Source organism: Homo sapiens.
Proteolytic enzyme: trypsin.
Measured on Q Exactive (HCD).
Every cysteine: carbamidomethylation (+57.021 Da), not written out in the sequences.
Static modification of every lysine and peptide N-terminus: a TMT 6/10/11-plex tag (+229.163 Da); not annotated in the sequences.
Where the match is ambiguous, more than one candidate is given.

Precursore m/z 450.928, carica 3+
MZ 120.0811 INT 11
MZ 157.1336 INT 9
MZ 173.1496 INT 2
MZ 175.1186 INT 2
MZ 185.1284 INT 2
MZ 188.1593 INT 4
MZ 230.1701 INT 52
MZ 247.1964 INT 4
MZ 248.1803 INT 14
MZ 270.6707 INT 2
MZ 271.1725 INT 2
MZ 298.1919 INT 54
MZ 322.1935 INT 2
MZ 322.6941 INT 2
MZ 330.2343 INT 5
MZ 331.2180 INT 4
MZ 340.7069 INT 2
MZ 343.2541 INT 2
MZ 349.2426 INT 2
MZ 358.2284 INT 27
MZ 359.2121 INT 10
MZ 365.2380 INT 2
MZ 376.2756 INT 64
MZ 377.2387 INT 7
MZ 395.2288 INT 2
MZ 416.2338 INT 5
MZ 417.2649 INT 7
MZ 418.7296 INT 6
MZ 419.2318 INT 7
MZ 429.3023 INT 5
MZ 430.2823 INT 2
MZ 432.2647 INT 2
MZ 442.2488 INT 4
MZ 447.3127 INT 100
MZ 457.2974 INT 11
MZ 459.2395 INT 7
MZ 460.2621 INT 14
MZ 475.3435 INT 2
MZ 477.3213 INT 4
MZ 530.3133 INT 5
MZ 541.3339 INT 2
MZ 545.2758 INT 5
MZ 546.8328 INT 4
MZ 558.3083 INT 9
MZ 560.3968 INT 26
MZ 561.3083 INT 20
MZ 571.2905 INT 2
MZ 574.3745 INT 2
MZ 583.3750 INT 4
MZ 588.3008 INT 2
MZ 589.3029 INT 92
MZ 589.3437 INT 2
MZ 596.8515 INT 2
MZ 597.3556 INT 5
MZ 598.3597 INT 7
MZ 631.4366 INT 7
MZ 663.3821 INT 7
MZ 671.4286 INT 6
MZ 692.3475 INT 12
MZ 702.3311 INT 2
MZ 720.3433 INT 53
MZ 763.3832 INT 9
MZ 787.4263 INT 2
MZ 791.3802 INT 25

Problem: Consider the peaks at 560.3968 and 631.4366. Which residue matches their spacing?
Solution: Delta = 71.0398; match: alanine (A) (residue mass 71.0371).

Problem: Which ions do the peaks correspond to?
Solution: int AL-CO 157.13 | int AL 185.13 | tag ion 230.17 | a(1) 331.22 | b(1) 359.21 | y(1) 376.28 | y(2)-H2O 429.30 | y(2)-NH3 430.28 | a(2) 432.26 | b(2)-H2O 442.25 | y(2) 447.31 | b(2) 460.26 | y(3) 560.40 | a(3) 561.31 | b(3)-H2O 571.29 | b(3) 589.30 | y(4) 631.44 | a(4) 692.35 | b(4)-H2O 702.33 | b(4) 720.34 | a(5) 763.38 | b(5) 791.38

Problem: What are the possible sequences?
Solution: ETEMALAK
Assignment confidence: 0.99
Could also be: none close

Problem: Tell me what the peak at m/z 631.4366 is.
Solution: Peak m/z 631.4366 -> y(4): the last 4 residues (ALAK), charge 1+.

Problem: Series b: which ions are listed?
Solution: b1, b2, b3, b4 and b5.

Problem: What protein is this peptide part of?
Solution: Microtubule-associated protein 4 (MAP4, P27816), residues 255 to 262.

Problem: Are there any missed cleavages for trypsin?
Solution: None present.